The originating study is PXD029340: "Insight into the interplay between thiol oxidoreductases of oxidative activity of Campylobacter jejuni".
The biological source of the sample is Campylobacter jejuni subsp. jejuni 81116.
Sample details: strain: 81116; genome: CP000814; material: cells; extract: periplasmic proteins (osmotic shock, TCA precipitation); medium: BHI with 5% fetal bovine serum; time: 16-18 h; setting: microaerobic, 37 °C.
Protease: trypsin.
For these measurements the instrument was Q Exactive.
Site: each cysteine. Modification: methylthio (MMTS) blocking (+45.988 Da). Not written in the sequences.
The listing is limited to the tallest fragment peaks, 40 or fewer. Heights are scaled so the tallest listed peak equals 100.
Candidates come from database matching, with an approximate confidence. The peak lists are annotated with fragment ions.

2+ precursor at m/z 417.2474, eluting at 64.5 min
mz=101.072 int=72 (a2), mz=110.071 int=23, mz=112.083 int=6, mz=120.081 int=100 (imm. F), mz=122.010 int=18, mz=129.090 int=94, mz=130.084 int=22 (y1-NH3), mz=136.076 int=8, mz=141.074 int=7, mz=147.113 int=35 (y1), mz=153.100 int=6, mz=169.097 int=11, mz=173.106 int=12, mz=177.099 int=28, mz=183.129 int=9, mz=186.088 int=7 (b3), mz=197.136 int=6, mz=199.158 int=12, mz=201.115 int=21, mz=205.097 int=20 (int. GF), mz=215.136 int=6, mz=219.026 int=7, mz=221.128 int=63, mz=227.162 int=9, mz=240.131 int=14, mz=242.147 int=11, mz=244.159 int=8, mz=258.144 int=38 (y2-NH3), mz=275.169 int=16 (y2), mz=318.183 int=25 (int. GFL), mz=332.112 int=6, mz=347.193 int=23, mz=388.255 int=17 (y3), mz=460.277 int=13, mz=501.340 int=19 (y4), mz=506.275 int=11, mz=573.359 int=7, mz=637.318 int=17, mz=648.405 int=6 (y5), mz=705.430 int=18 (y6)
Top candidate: GAGFLLQK
Certainty: 99%
Precursor mass error: -0.5 ppm | Share of listed intensity explained: 46% | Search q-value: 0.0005 | Taxon: Campylobacter jejuni | Measured neutral mass: 832.480 Da | Order taken from the database: G1-A2